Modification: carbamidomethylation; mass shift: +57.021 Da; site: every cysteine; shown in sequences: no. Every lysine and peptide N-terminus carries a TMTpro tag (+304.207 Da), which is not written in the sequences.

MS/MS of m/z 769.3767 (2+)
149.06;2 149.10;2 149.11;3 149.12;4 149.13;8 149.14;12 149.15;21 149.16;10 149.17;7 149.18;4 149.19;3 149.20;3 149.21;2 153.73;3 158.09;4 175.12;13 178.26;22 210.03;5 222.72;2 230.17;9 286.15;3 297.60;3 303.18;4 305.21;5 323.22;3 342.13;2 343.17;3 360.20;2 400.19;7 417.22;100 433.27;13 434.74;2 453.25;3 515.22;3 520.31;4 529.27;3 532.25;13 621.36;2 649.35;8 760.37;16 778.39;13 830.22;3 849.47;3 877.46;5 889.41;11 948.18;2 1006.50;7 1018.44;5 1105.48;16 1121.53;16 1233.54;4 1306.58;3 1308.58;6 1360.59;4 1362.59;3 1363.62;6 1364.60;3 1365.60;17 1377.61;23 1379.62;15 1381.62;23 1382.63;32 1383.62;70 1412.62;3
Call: QSEEVEDGGGAR
Conf.: very high, 99%
Mods: only the fixed ones; Molecular formula: C55[13C]7H101N17[15N]2O26; Intensity explained: 44%; Cleavages seen: 10 of 11; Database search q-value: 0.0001; Source protein: Long-chain-fatty-acid--CoA ligase 6 (Acsl6, Q91WC3); Residues: 60-71; Neutral mass: 1536.739 Da; Stretches of unproven order: G10-A11
Annotation:
149.06;2 [?] 149.10;2 [?] 149.11;3 [?] 149.12;4 [?] 149.13;8 [?] 149.14;12 [?] 149.15;21 [?] 149.16;10 [?] 149.17;7 [?] 149.18;4 [?] 149.19;3 [?] 149.20;3 [?] 149.21;2 [?] 153.73;3 [?] 158.09;4 [y1-NH3] 175.12;13 [y1] 178.26;22 [?] 210.03;5 [?] 222.72;2 [?] 230.17;9 [?] 286.15;3 [y3-NH3] 297.60;3 [?] 303.18;4 [y3] 305.21;5 [cleaved tag] 323.22;3 [?] 342.13;2 [?] 343.17;3 [y4-NH3] 360.20;2 [y4] 400.19;7 [y5-NH3] 417.22;100 [y5] 433.27;13 [b1] 434.74;2 [?] 453.25;3 [?] 515.22;3 [y6-NH3] 520.31;4 [b2] 529.27;3 [?] 532.25;13 [y6] 621.36;2 [a3] 649.35;8 [b3] 760.37;16 [y8] 778.39;13 [b4] 830.22;3 [?] 849.47;3 [a5] 877.46;5 [b5] 889.41;11 [y9] 948.18;2 [?] 1006.50;7 [b6] 1018.44;5 [y10] 1105.48;16 [y11] 1121.53;16 [b7] 1233.54;4 [?] 1306.58;3 [?] 1308.58;6 [?] 1360.59;4 [?] 1362.59;3 [?] 1363.62;6 [?] 1364.60;3 [?] 1365.60;17 [?] 1377.61;23 [?] 1379.62;15 [?] 1381.62;23 [?] 1382.63;32 [?] 1383.62;70 [?] 1412.62;3 [?]

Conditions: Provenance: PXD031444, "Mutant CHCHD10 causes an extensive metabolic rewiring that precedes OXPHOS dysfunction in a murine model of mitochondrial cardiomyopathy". Sample origin: Mus musculus. Conditions of this sample: material: heart. Digested with trypsin. How were the spectra acquired? On Orbitrap Fusion Lumos, using HCD.